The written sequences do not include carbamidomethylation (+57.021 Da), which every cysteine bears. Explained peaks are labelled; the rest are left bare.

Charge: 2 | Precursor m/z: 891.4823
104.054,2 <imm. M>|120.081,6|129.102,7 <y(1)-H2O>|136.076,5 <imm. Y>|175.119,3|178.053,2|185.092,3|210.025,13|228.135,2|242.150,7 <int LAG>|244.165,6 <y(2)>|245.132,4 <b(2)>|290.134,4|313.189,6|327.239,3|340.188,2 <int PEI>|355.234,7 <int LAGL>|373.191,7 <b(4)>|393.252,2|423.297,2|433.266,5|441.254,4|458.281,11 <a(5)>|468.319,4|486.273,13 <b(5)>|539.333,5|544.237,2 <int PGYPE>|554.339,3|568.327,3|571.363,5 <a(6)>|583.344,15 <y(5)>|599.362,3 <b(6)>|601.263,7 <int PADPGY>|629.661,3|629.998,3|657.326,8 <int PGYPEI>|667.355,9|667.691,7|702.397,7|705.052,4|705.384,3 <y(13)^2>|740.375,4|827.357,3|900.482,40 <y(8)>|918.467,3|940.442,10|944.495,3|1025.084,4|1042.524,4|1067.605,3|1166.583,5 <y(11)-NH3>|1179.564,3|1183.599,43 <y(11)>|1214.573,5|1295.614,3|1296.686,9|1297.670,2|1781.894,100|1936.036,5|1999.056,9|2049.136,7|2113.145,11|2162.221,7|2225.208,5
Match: MLAGLLPADPGYPEIPK
Reliability: confident
Modifications: none | Formula: C83H132N18O23S | Theoretical neutral mass: 1780.9433 Da | Error: +3.8 ppm | Bonds covered: 7 of 16 | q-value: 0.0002 | Source protein: Ribonuclease L inhibitor family protein (ACA1_325180, L8GQH0) | Organism: Acanthamoeba castellanii | Residues whose order the peaks leave open: M1-L2, A3-G4, P7-D9, P10-Y12, P13-I15, P16-K17

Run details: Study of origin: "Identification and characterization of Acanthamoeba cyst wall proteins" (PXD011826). Origin (species): Acanthamoeba castellanii str. Neff. Conditions of this sample: strain: Neff; material: purified mature cyst walls. Digestion of the proteins employed trypsin.